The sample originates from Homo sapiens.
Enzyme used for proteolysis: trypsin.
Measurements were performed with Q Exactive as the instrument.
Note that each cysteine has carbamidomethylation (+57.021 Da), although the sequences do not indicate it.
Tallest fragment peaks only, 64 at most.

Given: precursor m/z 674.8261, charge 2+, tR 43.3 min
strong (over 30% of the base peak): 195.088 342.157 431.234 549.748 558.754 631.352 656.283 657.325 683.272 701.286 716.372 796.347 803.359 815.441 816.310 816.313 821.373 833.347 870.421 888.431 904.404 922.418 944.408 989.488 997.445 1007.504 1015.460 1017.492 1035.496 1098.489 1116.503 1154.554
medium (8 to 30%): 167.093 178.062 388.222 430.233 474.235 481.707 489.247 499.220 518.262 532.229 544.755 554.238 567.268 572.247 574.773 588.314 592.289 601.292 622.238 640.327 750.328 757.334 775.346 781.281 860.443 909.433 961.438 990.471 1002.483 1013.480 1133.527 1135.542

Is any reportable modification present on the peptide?
Nope.

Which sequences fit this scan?
GHFTEEDKATIT (prob. 0.90)

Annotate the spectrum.
1007.50 is y9, 1154.55 is y10, 195.09 is b2, 342.16 is b3, 572.25 is b5, 701.29 is b6, 816.31 is b7, 944.41 is b8, 1015.46 is b9, 1116.50 is b10, 558.75 is b10²⁺, 888.43 is y8-H2O, 989.49 is y9-H2O, 990.47 is y9-NH3, 554.24 is b5-H2O, 683.27 is b6-H2O, 997.45 is b9-H2O, 499.22 is b9-H2O²⁺, 1098.49 is b10-H2O, 549.75 is b10-H2O²⁺, 167.09 is a2

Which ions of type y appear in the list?
y9 and y10.

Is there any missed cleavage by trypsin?
1, namely after K8.

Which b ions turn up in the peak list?
b2, b3, b5, b6, b7, b8, b9 and b10.

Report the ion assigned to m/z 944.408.
Ion b8 is the peak at m/z 944.408: the first 8 residues (GHFTEEDK), charge 1+.